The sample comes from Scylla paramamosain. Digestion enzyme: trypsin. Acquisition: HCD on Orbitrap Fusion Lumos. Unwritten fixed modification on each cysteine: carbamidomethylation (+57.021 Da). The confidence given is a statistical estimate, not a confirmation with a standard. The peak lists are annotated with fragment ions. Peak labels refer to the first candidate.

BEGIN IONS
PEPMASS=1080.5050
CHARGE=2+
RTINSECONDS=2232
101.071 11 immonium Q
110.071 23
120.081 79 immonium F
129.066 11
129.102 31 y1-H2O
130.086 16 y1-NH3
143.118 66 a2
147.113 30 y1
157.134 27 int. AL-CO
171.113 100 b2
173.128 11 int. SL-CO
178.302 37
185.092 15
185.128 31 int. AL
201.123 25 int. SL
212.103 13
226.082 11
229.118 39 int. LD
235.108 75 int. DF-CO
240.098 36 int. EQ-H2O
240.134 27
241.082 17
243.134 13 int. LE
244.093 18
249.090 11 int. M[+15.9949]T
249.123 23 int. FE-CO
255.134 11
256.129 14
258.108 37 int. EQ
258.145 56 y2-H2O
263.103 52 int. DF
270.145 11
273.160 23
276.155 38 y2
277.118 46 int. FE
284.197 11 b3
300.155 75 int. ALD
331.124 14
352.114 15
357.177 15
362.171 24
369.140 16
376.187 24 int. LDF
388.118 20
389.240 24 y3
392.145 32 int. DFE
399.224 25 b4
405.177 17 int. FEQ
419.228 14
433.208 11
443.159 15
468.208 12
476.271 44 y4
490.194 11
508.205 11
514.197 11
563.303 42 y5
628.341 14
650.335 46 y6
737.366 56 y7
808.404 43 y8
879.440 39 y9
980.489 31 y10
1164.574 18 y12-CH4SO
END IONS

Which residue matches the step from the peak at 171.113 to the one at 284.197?
The interval measures 113.084 and matches leucine or isoleucine (L/I), residue mass 113.084.

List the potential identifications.
VALDFEQEM[+15.9949]TTAASSSSLEK (prob. 99%)

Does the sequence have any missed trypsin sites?
There are none.

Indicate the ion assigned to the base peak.
m/z 171.113 is labelled b2, which refers to the first 2 residues (VA), charge 1+.

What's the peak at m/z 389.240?
The signal at m/z 389.240 corresponds to y3, namely the last 3 residues (LEK), charge 1+.